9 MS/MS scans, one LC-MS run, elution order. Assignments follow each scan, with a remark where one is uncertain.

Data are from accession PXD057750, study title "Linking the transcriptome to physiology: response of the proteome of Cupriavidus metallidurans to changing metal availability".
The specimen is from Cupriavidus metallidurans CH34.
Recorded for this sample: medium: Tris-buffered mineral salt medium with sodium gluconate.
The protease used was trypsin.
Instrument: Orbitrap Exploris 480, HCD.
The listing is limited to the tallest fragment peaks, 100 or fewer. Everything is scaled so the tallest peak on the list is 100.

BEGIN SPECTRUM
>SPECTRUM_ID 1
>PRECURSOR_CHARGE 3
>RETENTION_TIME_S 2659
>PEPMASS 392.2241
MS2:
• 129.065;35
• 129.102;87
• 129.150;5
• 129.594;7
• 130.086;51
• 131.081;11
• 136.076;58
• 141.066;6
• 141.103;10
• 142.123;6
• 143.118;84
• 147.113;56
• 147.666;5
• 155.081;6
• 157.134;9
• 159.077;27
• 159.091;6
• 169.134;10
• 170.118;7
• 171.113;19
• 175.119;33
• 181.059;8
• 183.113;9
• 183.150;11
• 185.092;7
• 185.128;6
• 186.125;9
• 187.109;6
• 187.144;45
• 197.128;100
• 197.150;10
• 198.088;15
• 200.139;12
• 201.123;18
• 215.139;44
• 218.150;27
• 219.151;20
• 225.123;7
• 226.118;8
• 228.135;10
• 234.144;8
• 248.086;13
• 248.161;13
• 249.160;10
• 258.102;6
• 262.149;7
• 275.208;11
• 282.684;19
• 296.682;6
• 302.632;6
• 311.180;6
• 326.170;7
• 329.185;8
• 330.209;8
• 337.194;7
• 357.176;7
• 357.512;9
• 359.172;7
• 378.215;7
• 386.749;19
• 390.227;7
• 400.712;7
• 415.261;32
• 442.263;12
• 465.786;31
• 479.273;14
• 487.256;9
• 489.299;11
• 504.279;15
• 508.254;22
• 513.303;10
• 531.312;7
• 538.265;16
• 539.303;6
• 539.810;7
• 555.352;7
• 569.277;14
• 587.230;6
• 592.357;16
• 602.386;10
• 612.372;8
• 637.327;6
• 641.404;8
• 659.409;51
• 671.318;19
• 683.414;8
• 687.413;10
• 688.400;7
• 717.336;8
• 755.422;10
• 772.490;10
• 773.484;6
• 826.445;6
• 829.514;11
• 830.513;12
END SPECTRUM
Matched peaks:
147.113 y(1) +K
248.161 y(2) +T
539.303 y(10)++
155.081 b(2) +PG
311.180 b(3) +R
479.273 b(5) +PA
592.357 b(6) +L
296.682 b(6)++
755.422 b(7) +Y
378.215 b(7)++
129.102 y(1)-H2O
130.086 y(1)-NH3
390.227 b(4)-H2O
136.076 Imm-Y
539.810 y(10)++ isotope
Ranking:
#1 PGRPALYATTK [near certain]
Share of listed intensity explained: 23% | Specificity: one end was not made by the enzyme

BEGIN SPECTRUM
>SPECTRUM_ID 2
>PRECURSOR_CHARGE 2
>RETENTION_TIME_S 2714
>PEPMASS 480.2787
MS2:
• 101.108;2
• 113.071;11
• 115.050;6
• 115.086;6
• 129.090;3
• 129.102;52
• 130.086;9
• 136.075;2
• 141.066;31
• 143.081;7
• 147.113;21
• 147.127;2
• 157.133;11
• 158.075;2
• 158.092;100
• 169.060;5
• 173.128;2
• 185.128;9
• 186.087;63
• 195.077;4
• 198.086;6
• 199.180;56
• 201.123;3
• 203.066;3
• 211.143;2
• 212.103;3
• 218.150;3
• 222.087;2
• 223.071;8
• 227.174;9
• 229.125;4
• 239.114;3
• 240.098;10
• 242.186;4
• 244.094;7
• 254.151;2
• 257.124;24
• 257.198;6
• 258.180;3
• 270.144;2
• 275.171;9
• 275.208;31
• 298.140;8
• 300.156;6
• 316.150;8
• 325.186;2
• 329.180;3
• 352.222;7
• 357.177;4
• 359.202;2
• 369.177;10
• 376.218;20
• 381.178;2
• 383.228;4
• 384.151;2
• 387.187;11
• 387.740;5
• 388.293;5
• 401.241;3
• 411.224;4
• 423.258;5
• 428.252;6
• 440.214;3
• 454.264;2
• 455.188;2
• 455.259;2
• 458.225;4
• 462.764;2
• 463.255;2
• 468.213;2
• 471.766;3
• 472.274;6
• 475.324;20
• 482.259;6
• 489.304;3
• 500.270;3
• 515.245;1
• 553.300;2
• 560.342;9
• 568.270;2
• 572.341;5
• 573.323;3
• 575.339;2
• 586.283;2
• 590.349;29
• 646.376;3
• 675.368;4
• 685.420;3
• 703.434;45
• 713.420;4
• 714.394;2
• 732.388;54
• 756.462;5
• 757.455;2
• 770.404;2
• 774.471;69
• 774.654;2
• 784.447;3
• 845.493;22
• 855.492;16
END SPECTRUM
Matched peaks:
147.113 y(1) +K
275.208 y(2) +K
388.293 y(3) +I
475.324 y(4) +S
590.349 y(5) +D
703.434 y(6) +L
352.222 y(6)++
774.471 y(7) +A
387.740 y(7)++
423.258 y(8)++ +A
186.087 b(2) +NA
257.124 b(3) +A
129.102 y(1)-H2O
130.086 y(1)-NH3
257.198 y(2)-H2O
258.180 y(2)-NH3
572.341 y(5)-H2O
573.323 y(5)-NH3
685.420 y(6)-H2O
756.462 y(7)-H2O
169.060 b(2)-NH3
239.114 b(3)-H2O
240.098 b(3)-NH3
468.213 b(5)-NH3
158.092 a(2)
471.766 parent-NH3++
115.086 int AA-CO
143.081 int AA
157.133 int AL-CO
173.128 int SI-CO
185.128 int AL
201.123 int SI
203.066 int DS
242.186 int IK
298.140 int LDS-H2O
300.156 int ALD
316.150 int LDS
387.187 int ALDS
101.108 Imm-K
Ranking:
#1 NAALDSIKK [near certain]
Share of listed intensity explained: 60% | Specificity: one end was not made by the enzyme

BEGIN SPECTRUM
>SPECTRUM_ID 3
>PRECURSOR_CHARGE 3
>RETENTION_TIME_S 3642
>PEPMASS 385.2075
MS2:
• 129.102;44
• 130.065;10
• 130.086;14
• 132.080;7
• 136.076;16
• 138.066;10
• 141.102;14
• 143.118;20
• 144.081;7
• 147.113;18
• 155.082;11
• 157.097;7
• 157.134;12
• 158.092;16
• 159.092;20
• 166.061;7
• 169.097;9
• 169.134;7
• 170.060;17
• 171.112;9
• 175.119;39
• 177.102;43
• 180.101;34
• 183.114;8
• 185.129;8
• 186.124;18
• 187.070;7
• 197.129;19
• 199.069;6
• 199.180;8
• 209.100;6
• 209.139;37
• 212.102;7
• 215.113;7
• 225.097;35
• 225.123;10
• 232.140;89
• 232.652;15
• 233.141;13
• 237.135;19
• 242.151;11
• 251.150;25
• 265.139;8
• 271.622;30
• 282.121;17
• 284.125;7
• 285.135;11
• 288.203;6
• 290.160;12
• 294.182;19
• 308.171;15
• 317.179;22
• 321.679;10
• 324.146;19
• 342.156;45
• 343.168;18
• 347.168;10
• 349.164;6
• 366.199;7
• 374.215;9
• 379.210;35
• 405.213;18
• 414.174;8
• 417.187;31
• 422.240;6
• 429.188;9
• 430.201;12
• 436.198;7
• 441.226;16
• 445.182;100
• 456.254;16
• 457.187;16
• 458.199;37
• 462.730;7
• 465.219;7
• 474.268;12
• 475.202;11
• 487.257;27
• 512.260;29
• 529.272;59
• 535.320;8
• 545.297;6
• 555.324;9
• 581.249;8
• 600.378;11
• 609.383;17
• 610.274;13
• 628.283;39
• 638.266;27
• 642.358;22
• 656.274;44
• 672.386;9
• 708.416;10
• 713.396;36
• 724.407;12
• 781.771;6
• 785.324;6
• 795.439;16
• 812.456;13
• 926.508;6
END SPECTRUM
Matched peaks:
175.119 y(1) +R
232.140 y(2) +G
347.168 y(3) +D
430.201 y(4) +T(-18.01)
529.272 y(5) +V
265.139 y(5)++
642.358 y(6) +L
321.679 y(6)++
713.396 y(7) +A
812.456 y(8) +V
317.179 y(9)+++ +H
366.199 y(10)+++ +F
342.156 b(3) +GFH
441.226 b(4) +V
512.260 b(5) +A
724.407 b(7) +LV
158.092 y(1)-NH3
215.113 y(2)-NH3
795.439 y(8)-NH3
324.146 b(3)-H2O
177.102 a(2)
379.210 parent-H2O+++
308.171 int HVA
233.141 y(2) isotope
Ranking:
#1 GFHVALVT(-18.01)DGR [very likely]
Share of listed intensity explained: 33%

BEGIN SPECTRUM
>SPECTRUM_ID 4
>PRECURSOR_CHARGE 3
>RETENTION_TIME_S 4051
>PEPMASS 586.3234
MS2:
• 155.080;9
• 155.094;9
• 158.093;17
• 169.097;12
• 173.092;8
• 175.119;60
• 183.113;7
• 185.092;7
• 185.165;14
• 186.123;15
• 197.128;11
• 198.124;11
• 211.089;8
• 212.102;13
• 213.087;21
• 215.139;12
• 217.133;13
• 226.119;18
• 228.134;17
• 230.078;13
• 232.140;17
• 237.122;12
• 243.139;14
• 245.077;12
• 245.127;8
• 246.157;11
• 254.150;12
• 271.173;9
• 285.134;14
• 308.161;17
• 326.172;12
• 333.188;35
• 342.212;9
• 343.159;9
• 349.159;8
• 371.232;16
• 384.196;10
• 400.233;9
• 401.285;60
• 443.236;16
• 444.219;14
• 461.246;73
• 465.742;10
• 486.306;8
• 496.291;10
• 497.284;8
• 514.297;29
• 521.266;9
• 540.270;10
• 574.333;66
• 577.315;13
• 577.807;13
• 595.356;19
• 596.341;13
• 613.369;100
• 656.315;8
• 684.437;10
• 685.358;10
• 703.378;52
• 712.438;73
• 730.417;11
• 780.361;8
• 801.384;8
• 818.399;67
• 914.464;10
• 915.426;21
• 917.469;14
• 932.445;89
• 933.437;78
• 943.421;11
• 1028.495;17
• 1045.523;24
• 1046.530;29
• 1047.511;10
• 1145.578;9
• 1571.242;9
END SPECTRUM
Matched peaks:
175.119 y(1) +R
232.140 y(2) +G
333.188 y(3) +T
461.246 y(4) +Q
574.333 y(5) +I
703.378 y(6) +E
818.399 y(7) +D
932.445 y(8) +N
1045.523 y(9) +L
514.297 b(5)
613.369 b(6) +V
712.438 b(7) +V
158.093 y(1)-NH3
443.236 y(4)-H2O
444.219 y(4)-NH3
685.358 y(6)-H2O
801.384 y(7)-NH3
915.426 y(8)-NH3
1028.495 y(9)-NH3
226.119 b(2)-NH3
496.291 b(5)-H2O
595.356 b(6)-H2O
596.341 b(6)-NH3
486.306 a(5)
684.437 a(7)
197.128 int TL-H2O
215.139 int TL
228.134 int LN
230.078 int ND
245.077 int DE
343.159 int LND
371.232 int GTLV
1046.530 y(9) isotope
Ranking:
#1 GK(+57.02)GTLVVLNDEIQTGR [long shot]
#2 (+57.02)-GKGTLVVLNDEIQTGR [long shot]

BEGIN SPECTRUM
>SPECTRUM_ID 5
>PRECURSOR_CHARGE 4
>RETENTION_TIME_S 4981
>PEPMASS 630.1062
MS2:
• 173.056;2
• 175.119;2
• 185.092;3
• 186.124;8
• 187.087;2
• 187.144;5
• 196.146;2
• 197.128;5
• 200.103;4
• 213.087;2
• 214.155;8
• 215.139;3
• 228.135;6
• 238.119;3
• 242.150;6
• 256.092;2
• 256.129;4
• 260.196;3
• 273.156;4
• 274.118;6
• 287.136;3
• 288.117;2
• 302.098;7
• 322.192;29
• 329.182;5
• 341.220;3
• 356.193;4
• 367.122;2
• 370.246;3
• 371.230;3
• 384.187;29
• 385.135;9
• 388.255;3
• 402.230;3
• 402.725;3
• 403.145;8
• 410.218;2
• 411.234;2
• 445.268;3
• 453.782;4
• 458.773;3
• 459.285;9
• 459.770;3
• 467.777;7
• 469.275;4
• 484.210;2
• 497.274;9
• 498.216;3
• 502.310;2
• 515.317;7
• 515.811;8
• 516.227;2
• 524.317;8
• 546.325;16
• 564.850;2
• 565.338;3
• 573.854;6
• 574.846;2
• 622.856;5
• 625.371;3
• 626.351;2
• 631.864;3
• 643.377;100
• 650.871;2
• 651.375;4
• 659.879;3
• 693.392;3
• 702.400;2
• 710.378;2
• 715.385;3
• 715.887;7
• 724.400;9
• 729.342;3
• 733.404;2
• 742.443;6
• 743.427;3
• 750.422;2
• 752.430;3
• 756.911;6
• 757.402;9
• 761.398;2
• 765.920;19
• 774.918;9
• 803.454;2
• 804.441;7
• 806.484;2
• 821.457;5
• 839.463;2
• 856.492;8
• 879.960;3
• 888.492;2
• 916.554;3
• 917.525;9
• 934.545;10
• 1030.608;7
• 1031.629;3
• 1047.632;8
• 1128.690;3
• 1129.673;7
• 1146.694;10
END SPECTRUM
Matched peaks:
260.196 y(2) +IK
388.255 y(3) +Q
459.285 y(4) +A
546.325 y(5) +S
643.377 y(6) +P
322.192 y(6)++
742.443 y(7) +V
856.492 y(8) +N
242.150 b(2) +QL
341.220 b(3) +V
659.879 b(12)++
724.400 b(13)++ +E
774.918 b(14)++ +T
888.492 b(16)++ +LN
370.246 y(3)-H2O
371.230 y(3)-NH3
625.371 y(6)-H2O
626.351 y(6)-NH3
839.463 y(8)-NH3
733.404 b(6)-H2O
804.441 b(7)-H2O
402.725 b(7)-H2O++
917.525 b(8)-H2O
1030.608 b(9)-H2O
515.811 b(9)-H2O++
1129.673 b(10)-H2O
565.338 b(10)-H2O++
622.856 b(11)-NH3++
650.871 b(12)-H2O++
651.375 b(12)-NH3++
715.385 b(13)-H2O++
715.887 b(13)-NH3++
765.920 b(14)-H2O++
879.960 b(16)-NH3++
214.155 a(2)
185.092 int PS
187.144 int TL-CO
197.128 int VP
200.103 int AQ
215.139 int TL
228.135 int LN
238.119 int PSA-H2O
256.129 int PSA
287.136 int SAQ
288.117 int GET
329.182 int TLN
384.187 int PSAQ
497.274 int PSAQI
Ranking:
#1 QLVSHK(+58.01)AILVNGETLNVPSAQIK [likely]

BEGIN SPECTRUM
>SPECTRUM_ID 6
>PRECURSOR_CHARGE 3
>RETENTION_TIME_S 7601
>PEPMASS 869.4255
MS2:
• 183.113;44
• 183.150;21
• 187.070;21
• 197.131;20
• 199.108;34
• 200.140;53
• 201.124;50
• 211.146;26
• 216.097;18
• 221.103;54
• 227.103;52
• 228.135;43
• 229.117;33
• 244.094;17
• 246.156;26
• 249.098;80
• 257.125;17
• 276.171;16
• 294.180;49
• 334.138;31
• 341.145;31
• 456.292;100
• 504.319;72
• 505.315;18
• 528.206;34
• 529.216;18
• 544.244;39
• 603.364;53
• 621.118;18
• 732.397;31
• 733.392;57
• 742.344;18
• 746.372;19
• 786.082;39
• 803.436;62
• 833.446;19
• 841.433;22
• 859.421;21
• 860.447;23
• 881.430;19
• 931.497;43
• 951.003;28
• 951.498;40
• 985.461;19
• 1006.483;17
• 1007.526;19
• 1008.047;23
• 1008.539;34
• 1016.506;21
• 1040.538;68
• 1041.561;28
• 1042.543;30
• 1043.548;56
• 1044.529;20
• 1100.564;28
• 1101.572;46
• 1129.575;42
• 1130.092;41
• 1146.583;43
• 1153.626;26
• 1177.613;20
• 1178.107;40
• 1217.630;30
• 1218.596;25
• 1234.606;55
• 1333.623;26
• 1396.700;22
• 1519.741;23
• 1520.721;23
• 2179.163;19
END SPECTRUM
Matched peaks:
246.156 y(2) +AR
456.292 y(4) +PL
603.364 y(5) +F
732.397 y(6) +E
803.436 y(7) +A
931.497 y(8) +Q
1146.583 y(10) +SQ
1217.630 y(11) +A
228.135 b(2) +QV
859.421 b(8)
1041.561 y(9)-H2O
1042.543 y(9)-NH3
1129.575 y(10)-NH3
544.244 b(5)-NH3
841.433 b(8)-H2O
200.140 a(2)
334.138 int FGE
341.145 int NPE
528.206 int PEWD
1043.548 y(9)-NH3 isotope
Ranking:
#1 QVFGEIANPEWDASQQAEFPLAR picked at isotope +3 [very likely]
Share of listed intensity explained: 35%

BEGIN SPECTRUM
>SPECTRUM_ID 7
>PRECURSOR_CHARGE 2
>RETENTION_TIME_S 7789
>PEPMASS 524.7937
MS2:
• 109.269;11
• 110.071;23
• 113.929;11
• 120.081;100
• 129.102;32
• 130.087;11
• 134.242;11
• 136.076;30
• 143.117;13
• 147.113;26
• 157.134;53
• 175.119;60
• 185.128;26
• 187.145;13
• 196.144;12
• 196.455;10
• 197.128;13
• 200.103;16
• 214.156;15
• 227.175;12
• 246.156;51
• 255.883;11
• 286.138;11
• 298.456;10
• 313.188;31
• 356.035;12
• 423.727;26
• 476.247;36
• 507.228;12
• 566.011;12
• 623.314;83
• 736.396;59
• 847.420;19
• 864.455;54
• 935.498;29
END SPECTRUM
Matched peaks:
175.119 y(1) +R
246.156 y(2) +A
476.247 y(4) +TE
623.314 y(5) +F
736.396 y(6) +L
864.455 y(7) +Q
935.498 y(8) +A
185.128 b(2) +LA
313.188 b(3) +Q
847.420 y(7)-NH3
423.727 y(7)-H2O++
157.134 a(2)
200.103 int AQ
120.081 Imm-F
Ranking:
#1 LAQLFTEAR [near certain]
Share of listed intensity explained: 67% | Specificity: one end was not made by the enzyme

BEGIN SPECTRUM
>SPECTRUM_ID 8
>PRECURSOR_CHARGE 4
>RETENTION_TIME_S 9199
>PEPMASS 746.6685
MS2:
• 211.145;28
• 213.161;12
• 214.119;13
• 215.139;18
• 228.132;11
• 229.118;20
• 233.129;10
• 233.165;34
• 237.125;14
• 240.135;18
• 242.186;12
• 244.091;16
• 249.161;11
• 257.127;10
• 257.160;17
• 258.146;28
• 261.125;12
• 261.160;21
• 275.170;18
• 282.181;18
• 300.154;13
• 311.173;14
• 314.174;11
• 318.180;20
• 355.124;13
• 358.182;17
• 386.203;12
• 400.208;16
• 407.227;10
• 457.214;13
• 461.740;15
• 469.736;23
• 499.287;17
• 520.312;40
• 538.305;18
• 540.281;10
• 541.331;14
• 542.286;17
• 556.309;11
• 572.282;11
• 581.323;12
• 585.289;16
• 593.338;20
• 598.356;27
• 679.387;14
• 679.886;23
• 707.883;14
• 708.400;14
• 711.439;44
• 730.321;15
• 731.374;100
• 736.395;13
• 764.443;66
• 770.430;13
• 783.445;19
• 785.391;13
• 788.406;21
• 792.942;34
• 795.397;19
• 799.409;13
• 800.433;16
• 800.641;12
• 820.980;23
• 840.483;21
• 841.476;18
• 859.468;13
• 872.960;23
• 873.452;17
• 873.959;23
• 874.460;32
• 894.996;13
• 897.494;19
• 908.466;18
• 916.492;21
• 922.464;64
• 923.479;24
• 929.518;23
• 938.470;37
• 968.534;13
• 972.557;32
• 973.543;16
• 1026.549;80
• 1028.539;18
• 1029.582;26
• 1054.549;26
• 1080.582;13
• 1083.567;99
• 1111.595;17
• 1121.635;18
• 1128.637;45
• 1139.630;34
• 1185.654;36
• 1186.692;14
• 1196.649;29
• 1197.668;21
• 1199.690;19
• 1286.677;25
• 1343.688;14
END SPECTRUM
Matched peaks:
275.170 y(2) +QK
731.374 y(6)
859.468 y(7) +K
972.557 y(8) +L
1128.637 y(10) +GV
1199.690 y(11) +A
679.387 y(13)++ +SA
764.443 y(15)++ +GL
820.980 y(16)++ +L
499.287 b(4)
598.356 b(5) +V
711.439 b(6) +I
840.483 b(7) +E
897.494 b(8) +G
968.534 b(9) +A
1083.567 b(10) +D
542.286 b(10)++
1196.649 b(11) +I
257.160 y(2)-H2O
258.146 y(2)-NH3
841.476 y(7)-H2O
556.309 y(10)-NH3++
282.181 b(2)-NH3
581.323 b(5)-NH3
228.132 int AGV
244.091 int GAD
300.154 int AEV
318.180 int FLG
457.214 int PEMV
679.886 y(13)++ isotope
Ranking:
#1 K(+57.02)LAEVIEGADIFLGLSAAGVLKPEMVQK [likely]
#2 (+57.02)-KLAEVIEGADIFLGLSAAGVLKPEMVQK [long shot]
#3 KLAE(+57.02)VIEGADIFLGLSAAGVLKPEMVQK [long shot]

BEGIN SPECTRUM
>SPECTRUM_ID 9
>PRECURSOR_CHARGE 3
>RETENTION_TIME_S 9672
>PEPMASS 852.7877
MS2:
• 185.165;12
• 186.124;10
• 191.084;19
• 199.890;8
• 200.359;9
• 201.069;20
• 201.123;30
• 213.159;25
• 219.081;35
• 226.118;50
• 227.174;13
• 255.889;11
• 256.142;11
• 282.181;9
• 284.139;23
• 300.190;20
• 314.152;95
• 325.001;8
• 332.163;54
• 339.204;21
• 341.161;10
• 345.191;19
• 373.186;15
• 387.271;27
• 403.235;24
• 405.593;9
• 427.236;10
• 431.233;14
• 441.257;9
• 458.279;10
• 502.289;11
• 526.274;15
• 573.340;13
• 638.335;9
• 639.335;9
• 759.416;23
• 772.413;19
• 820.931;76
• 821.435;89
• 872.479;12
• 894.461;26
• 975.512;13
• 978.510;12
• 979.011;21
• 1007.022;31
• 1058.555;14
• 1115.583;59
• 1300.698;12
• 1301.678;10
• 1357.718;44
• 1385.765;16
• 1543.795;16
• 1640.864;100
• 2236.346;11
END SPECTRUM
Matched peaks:
387.271 y(3) +LVR
573.340 y(5) +AD
759.416 y(6) +W
1058.555 y(9) +GEI
1115.583 y(10) +G
1300.698 y(11) +K(+57.02)
1357.718 y(12) +G
1543.795 y(13) +W
772.413 y(13)++
1640.864 y(14) +P
820.931 y(14)++
894.461 y(15)++ +F
978.510 y(17)++ +PA
1007.022 y(18)++ +G
219.081 b(2) +MS
332.163 b(3) +L
431.233 b(4) +V
201.069 b(2)-H2O
314.152 b(3)-H2O
191.084 a(2)
403.235 a(4)
185.165 int LV-CO
201.123 int SL
213.159 int LV
226.118 int GPA
256.142 int PW-CO
282.181 int SLV-H2O
284.139 int PW
300.190 int SLV
339.204 int LGPA
341.161 int PWG
373.186 int GPAF
526.274 int PWGK(+57.02)
821.435 y(14)++ isotope
979.011 y(17)++ isotope
Ranking:
#1 MSLVLGPAFPWGK(+57.02)GGEIWADLVR [likely]